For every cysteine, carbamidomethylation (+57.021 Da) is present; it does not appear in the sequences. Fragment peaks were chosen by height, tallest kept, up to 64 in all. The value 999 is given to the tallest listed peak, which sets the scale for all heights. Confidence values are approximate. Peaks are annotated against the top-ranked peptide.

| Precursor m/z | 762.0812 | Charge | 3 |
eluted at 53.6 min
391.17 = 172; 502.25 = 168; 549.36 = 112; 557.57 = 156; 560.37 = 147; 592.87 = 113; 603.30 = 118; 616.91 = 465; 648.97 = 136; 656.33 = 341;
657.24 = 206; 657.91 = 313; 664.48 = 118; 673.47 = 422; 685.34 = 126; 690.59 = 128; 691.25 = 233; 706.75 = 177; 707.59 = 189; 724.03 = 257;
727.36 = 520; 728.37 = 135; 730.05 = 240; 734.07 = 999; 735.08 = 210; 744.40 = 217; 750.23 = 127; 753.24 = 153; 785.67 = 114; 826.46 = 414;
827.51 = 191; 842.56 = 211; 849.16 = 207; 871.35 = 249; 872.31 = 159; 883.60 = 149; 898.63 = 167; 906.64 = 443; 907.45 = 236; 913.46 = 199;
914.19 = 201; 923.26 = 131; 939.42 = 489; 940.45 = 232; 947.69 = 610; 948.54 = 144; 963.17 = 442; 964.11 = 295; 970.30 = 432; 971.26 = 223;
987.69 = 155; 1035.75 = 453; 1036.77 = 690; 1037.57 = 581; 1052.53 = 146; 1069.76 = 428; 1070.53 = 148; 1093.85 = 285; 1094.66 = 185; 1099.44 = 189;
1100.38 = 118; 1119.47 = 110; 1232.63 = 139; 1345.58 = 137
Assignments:
391.17 y3 +PFK
656.33 y5 +HQ
727.36 y6 +A
826.46 y7 +V
939.42 y8 +L
1052.53 y9 +L
913.46 y15^2+
970.30 y16^2+ +L
1035.75 y17^2+ +M
724.03 y18^3+ +V
1119.47 b9
560.37 b9^2+
1232.63 b10 +L
616.91 b10^2+
1345.58 b11 +L
673.47 b11^2+
730.05 b12^2+ +L
883.60 b15^2+ +VAH
947.69 b16^2+ +Q
1069.76 b18^2+ +PF
502.25 y4-17
664.48 b11-18^2+ or b17^3+
849.16 y14^2+ or b7
728.37 y6 isotope
827.51 y7 isotope
940.45 y8 isotope
Peptide call: DVMLENFRNLLLVAHQPFK (very strong, 99%)
Modifications: none
Molecular formula: C105H166N28O27S
Theoretical neutral mass: 2283.2198 Da
Explained intensity: 45%
Cleavages seen: 13 of 18
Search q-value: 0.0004
Measured neutral mass: 2283.222 Da

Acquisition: The mass spectrometer used was Orbitrap Fusion ETD, with CID as the fragmentation method. Low-resolution MS/MS; allow 0.5 m/z on fragment masses. These are synthetic peptides, not a digest.